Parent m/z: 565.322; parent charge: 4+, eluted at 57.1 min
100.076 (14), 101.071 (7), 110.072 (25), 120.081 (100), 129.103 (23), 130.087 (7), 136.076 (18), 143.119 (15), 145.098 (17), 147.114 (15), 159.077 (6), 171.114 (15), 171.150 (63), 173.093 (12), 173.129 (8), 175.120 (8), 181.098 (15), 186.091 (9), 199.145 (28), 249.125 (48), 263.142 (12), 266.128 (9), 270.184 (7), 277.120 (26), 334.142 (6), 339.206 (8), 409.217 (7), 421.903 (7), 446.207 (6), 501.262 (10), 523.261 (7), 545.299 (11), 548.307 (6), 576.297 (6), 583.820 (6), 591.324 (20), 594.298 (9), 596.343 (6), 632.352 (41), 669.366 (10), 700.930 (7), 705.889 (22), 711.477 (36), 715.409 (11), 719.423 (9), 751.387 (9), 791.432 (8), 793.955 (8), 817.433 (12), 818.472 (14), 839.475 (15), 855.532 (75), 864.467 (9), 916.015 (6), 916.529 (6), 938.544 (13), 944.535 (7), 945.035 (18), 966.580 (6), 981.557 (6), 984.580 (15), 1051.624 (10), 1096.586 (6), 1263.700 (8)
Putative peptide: VVATGGSTNAVLHLVAVAHSAGVK
Reliability: 0.90
Competing matches: n/a
PTMs: none
Calculated monoisotopic mass: 2257.2543 Da
Intensity explained: 23%
Bond coverage: 10 of 23
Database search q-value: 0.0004
Protein: Dihydroxy-acid dehydratase, mitochondrial (ILV3, P39522)
Residues: 291-314
Peptide ends: one end was not made by the enzyme
Assigned peaks: imm. H 110.072, y1-H2O+ 129.103, y1-NH3+ 130.087, y1+ 147.114, a2+ 171.150, b2+ 199.145, b3+ 270.184, y7+ 669.366, y14++ 700.930, y9+ 839.475, y19++ 916.015, y10+ 938.544, y20++ 944.535, y11+ 1051.624

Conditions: Source species: Saccharomyces cerevisiae. Recorded for this sample: material: mitochondria; genotype: fmp40 deletion; method: Orbitrap Exploris 480, DDA positive mode. Protein cleavage by trypsin. MS/MS fragmentation: HCD.